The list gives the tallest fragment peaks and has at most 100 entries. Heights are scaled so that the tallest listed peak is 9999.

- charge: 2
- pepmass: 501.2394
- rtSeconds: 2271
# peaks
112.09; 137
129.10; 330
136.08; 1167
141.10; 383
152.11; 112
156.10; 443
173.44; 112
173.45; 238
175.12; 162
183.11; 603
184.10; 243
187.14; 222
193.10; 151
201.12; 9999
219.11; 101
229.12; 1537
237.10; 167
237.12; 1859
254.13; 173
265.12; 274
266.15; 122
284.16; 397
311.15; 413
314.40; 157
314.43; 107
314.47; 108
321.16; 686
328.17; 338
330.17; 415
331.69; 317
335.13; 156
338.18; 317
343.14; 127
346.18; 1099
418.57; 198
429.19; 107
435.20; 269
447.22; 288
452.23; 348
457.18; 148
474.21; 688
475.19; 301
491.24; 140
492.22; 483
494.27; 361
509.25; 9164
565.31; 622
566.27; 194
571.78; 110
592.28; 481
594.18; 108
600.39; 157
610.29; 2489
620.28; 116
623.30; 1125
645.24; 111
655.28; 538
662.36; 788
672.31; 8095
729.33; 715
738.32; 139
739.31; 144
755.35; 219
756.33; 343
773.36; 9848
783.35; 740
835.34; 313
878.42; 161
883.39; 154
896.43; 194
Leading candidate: DLTYGNRY [near certain, 99%]
PTMs: none
Chemical formula: C44H64N12O15
Monoisotopic mass: 1000.4614 Da
Mass error: +2.8 ppm
Matched intensity: 73%
Bonds covered: 5 of 7
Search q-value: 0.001
Taxon: Homo sapiens
Measured neutral mass: 1000.464 Da
Peak labels:
immonium R-NH3	112.09
immonium Y	136.08
a2	201.12
b2	229.12
int(TY-CO)	237.12
int(TY)	265.12
y2-NH3	321.16
int(GNR)	328.17
b3	330.17
int(YGN)	335.13
y2	338.18
y3-NH3	435.20
y3	452.23
y4-H2O	491.24
y4-NH3	492.22
y4	509.25
y5-NH3	655.28
y5	672.31
y6-H2O	755.35
y6-NH3	756.33
y6	773.36

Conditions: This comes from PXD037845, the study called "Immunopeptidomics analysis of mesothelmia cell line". The biological material was derived from Homo sapiens. Digestion protocol: none (no protease). Acquired on Orbitrap Fusion.